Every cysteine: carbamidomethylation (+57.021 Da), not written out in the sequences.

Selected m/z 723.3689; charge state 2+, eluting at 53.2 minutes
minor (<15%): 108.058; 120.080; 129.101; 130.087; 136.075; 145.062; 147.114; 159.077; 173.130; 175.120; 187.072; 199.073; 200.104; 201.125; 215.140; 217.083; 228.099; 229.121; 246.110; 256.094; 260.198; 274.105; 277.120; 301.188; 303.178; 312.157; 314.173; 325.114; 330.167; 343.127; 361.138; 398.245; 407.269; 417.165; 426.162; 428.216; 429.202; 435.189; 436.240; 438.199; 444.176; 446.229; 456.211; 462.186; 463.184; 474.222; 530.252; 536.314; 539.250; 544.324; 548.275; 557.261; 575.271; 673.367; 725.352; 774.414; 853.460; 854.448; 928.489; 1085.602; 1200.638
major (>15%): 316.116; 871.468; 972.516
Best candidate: SGTDLTPTEQLQR - 0.99
Modifications: none; Elemental formula: C59H100N18O24; Monoisotopic mass: 1444.7158 Da; Error: +5.2 ppm; Explained intensity: 68%; Bonds covered: 10 of 12; Measured neutral mass: 1444.723 Da
Annotation: 145.062 b2, 159.077 GT internal, 175.120 y1, 199.073 TD-H2O internal, 201.125 DL-CO internal, 215.140 LT internal, 217.083 TD internal, 228.099 b3-H2O, 229.121 DL internal, 246.110 b3, 256.094 GTD-H2O internal, 274.105 GTD internal, 303.178 y2, 312.157 TDL-H2O internal, 330.167 TDL internal, 343.127 b4-H2O, 361.138 b4, 429.202 TPTE internal, 436.240 y7^2, 446.229 a5, 456.211 b5-H2O, 474.222 b5, 544.324 y4, 557.261 b6-H2O, 575.271 b6, 673.367 y5, 774.414 y6, 853.460 y7-H2O, 854.448 y7-NH3, 871.468 y7, 972.516 y8, 1085.602 y9, 1200.638 y10

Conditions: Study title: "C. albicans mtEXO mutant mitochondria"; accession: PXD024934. The sample was sourced from Candida albicans. Sample details: material: isolated mitochondria; extract: FASP trypsin digest. The protease used was trypsin. Which instrument and fragmentation? LTQ Orbitrap Elite and HCD.